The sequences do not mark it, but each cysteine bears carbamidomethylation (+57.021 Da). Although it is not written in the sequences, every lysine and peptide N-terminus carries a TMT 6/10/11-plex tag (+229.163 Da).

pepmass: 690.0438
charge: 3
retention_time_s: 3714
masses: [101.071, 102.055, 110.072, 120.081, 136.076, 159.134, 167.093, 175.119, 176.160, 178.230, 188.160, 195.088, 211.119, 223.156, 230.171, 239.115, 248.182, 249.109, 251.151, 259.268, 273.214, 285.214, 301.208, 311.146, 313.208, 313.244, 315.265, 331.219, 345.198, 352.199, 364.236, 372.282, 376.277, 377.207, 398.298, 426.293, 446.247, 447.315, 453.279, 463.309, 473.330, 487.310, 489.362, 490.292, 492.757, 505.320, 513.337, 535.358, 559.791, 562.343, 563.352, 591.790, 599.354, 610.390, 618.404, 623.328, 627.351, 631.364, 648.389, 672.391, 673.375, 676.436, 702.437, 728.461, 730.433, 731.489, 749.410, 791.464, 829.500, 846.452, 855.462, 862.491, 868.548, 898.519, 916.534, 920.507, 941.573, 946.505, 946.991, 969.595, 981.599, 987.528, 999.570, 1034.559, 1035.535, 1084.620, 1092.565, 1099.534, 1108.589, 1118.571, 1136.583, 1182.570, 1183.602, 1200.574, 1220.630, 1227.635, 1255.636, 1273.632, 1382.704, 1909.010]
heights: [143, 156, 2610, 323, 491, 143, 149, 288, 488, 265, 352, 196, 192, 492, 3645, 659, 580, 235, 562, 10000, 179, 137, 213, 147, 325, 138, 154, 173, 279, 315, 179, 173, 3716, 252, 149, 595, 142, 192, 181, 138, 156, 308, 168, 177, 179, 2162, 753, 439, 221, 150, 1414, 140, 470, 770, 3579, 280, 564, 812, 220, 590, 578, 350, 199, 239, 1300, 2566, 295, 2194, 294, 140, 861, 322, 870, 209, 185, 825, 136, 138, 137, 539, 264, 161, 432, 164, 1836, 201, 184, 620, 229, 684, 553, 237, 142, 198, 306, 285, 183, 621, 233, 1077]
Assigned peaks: 102.055: immonium E; 110.072: immonium H; 230.171: whole tag; 352.199: int. THL; 364.236: int. LHL; 376.277: y(1); 377.207: b(1); 426.293: b(2)-CH4SO; 487.310: y(2)-H2O; 490.292: b(2); 492.757: b(6)²⁺; 505.320: y(2); 563.352: b(3)-CH4SO; 591.790: b(8)-H2O²⁺; 599.354: a(3); 618.404: y(3); 627.351: b(3); 676.436: b(4)-CH4SO; 731.489: y(4); 791.464: b(5)-CH4SO; 855.462: b(5); 868.548: y(5); 920.507: b(6)-CH4SO; 969.595: y(6); 1034.559: parent²⁺; 1035.535: b(7)-CH4SO; 1084.620: y(7); 1099.534: b(7); 1136.583: b(8)-CH4SO; 1182.570: b(8)-H2O; 1200.574: b(8)
ID: M[Oxidation]LHLDEN[Deamidated]THLIEK
P(correct): 0.50
Alternative assignments: M[Oxidation]IHLDEN[Deamidated]THLIEK (prob. 0.50)
Leucine and isoleucine cannot be told apart here.

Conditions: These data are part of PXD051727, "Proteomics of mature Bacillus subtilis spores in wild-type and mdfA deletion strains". The specimen is from Bacillus subtilis PY79. The digesting enzyme was trypsin. Spectra were acquired on Orbitrap Fusion.